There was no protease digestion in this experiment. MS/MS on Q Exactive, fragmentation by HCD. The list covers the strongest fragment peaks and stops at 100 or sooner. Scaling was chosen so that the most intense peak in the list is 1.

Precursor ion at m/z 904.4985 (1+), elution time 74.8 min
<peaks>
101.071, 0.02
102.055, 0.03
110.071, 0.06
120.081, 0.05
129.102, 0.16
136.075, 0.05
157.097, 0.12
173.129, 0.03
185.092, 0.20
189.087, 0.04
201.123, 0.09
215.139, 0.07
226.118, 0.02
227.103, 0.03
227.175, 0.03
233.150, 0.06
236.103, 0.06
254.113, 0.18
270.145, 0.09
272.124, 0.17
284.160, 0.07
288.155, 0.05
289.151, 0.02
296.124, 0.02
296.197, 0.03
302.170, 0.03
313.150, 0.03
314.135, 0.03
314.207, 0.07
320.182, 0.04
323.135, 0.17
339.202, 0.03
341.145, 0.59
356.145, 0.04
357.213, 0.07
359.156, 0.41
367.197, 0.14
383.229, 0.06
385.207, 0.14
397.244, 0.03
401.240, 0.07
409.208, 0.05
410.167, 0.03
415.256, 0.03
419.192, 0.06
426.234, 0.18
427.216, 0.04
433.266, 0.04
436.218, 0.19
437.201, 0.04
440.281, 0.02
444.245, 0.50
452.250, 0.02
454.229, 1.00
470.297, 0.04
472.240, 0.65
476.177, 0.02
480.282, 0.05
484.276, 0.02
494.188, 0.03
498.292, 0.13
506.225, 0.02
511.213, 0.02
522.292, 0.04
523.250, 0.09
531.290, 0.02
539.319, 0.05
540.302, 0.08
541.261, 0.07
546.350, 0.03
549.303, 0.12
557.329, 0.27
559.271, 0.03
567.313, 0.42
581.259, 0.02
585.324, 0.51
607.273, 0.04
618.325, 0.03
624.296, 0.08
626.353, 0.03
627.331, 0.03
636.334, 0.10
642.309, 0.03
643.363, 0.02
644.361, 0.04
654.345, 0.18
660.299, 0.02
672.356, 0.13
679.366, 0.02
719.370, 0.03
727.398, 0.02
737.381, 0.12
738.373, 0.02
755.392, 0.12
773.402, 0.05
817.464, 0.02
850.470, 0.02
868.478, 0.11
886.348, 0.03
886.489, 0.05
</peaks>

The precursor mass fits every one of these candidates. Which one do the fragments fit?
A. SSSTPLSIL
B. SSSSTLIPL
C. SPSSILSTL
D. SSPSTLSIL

Option C. Totals of matched b and y ions: 2 for A, 2 for B, 12 for C and 5 for D.

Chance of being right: 0.99
Peak assignments: 233.15 -> y2 | 320.18 -> y3 | 433.27 -> y4 | 546.35 -> y5 | 817.46 -> y8 | 185.09 -> b2 | 272.12 -> b3 | 359.16 -> b4 | 472.24 -> b5 | 585.32 -> b6 | 672.36 -> b7 | 773.40 -> b8 | 215.14 -> y2-H2O | 302.17 -> y3-H2O | 415.26 -> y4-H2O | 341.15 -> b4-H2O | 454.23 -> b5-H2O | 567.31 -> b6-H2O | 654.35 -> b7-H2O | 755.39 -> b8-H2O | 157.10 -> a2 | 444.25 -> a5 | 557.33 -> a6 | 644.36 -> a7 | 886.49 -> precursor-H2O | 173.13 -> internal SI-CO | 189.09 -> internal ST | 201.12 -> internal SI | 227.18 -> internal IL | 270.15 -> internal SSI-H2O | 288.16 -> internal SSI | 296.20 -> internal SIL-H2O | 314.21 -> internal SIL | 385.21 -> internal PSSI | 401.24 -> internal SSIL | 498.29 -> internal PSSIL